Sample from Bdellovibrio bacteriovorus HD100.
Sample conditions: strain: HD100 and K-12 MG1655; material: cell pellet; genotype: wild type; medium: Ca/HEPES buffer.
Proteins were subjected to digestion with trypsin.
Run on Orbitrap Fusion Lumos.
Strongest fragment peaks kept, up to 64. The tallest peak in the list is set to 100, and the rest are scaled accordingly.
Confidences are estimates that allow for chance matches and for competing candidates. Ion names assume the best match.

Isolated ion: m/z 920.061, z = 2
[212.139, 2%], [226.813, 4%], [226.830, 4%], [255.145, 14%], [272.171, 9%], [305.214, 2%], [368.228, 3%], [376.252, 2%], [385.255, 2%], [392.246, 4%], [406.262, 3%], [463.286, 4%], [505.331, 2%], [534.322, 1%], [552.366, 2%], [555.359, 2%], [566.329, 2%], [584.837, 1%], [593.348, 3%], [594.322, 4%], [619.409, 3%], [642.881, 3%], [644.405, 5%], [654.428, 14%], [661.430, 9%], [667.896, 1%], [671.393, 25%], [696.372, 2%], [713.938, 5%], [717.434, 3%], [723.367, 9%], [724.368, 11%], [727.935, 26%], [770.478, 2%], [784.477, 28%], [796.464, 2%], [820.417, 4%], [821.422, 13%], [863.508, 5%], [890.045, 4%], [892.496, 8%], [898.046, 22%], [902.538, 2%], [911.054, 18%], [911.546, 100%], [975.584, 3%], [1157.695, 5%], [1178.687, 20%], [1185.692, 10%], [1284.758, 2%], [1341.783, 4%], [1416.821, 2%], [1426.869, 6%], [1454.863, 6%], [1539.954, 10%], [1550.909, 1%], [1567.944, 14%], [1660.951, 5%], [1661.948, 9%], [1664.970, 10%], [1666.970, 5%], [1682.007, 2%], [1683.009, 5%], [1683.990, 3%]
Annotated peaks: 272.171 = y2; 385.255 = y3; 555.359 = y5; 654.428 = y6; 1178.687 = y11; 667.896 = y12^2+; 717.434 = y13^2+; 406.262 = b1; 505.331 = b2; 661.430 = b3; 1185.692 = b8; 593.348 = b8^2+; 1284.758 = b9; 642.881 = b9^2+; 1341.783 = b10; 671.393 = b10^2+; 1454.863 = b11; 727.935 = b11^2+; 1567.944 = b12; 784.477 = b12^2+; 255.145 = y2-17; 368.228 = y3-17; 1416.821 = y13-17; 644.405 = b3-17; 584.837 = b8-17^2+; 1550.909 = b12-17; 1157.695 = a8; 1426.869 = a11; 1539.954 = a12; 911.054 = precursor-18^2+; 911.546 = precursor-17^2+; 305.214 = whole tag
Top candidate: [+304.2071]-TVRPIANEVGILPR (confidence 50%); alternatively [+304.2071]-TVRPIANEVGLLPR (confidence 50%)
Mass alone cannot separate the I and L versions.
Measured neutral mass: 1838.107 Da